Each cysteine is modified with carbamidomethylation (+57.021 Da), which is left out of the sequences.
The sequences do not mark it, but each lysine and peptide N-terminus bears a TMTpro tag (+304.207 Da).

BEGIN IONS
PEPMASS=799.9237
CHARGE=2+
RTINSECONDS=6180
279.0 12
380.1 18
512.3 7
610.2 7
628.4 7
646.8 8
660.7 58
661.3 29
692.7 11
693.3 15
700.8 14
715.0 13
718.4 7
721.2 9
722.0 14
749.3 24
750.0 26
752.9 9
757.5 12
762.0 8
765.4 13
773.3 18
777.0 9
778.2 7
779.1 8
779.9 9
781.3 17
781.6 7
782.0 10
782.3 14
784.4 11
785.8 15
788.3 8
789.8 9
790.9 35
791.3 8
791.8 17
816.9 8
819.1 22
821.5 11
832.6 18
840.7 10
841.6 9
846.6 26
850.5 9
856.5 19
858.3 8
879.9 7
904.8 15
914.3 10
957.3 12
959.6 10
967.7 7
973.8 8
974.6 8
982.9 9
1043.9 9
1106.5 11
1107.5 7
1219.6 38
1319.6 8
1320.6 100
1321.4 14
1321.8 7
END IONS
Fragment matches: [(279.0, "y2"), (380.1, "y3"), (749.3, "b5"), (790.9, "p-H2O++"), (850.5, "y7"), (959.6, "b7"), (1106.5, "b8"), (1107.5, "b8 iso1"), (1219.6, "b9"), (1320.6, "b10"), (1321.4, "b10 iso1")]
Ranked matches: {"GDSGQPLFLTPY": "high"}
Precursor mass error: +1.0 ppm; Explained intensity: 30%; Precursor neutral mass: 1597.833 Da; Stretches of unproven order: G1-Q5, P6-L7, P11-Y12

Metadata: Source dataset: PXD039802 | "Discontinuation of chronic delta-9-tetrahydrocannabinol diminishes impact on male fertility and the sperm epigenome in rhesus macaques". Taxon: Macaca mulatta. Conditions of this sample: run type: fraction series; material: seminal fluid; mixed conditions: pre-THC, moderate THC, heavy THC and post-discontinuation samples plus pooled reference. The proteins were cleaved with trypsin. The experiment used Orbitrap Fusion as its mass spectrometer. Fragment m/z values are accurate only to about 0.5.